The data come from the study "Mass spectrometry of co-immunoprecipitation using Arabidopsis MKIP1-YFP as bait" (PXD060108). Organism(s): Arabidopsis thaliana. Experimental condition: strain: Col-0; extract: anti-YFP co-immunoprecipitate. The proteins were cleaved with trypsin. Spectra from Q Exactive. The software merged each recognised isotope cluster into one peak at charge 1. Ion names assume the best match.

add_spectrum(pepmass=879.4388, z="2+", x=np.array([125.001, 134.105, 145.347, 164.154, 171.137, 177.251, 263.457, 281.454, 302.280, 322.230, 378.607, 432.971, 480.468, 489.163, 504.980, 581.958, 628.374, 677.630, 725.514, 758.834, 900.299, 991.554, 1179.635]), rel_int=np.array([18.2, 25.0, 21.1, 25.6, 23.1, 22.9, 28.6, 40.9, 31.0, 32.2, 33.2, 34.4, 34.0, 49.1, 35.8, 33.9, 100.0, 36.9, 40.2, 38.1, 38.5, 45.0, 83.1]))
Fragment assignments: 628.374 y6; 991.554 y9 +YTV; 1179.635 y11 +TS
Matches: {"ANTEYTSYTVGSPVIR": "60%", "another sequence or form": "40%"}